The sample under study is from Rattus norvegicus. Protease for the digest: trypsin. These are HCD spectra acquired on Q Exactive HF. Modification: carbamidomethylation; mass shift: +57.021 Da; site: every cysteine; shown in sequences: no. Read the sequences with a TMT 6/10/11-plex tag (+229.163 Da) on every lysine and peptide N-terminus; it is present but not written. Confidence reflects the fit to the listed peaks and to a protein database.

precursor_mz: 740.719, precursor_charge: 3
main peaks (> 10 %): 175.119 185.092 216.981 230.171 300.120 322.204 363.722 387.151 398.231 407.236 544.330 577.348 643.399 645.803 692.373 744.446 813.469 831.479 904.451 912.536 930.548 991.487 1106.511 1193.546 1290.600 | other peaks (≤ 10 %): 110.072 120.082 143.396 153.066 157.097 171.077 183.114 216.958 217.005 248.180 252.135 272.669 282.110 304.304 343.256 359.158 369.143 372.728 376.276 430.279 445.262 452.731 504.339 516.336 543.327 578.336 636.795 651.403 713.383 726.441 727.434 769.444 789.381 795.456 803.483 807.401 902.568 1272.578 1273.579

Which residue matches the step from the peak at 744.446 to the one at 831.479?
Measured gap 87.033 versus residue mass 87.032: a match to serine (S).

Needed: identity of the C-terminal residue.
That is arginine (R).

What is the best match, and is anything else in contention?
GTGVVTSVPSDSPDDFAALR, probability 99%

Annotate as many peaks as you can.
imm(F) 120.08
int. GV 157.10
y1 175.12
int. PS 185.09
tag ion 230.17
int. PSD-H2O 282.11
int. PSD 300.12
int. PSDS 387.15
y4 430.28
b3 445.26
y8(2+) 452.73
a4 516.34
b4 544.33
y5 577.35
y12-H2O(2+) 636.80
b5 643.40
y12(2+) 645.80
y6 692.37
b6-H2O 726.44
b6 744.45
y15(2+) 789.38
a7 803.48
y7 807.40
b7-H2O 813.47
b7 831.48
y8 904.45
b8-H2O 912.54
b8 930.55
y9 991.49
y10 1106.51
y11 1193.55
y12-H2O 1272.58
y12-NH3 1273.58
y12 1290.60

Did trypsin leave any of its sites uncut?
Count: 0.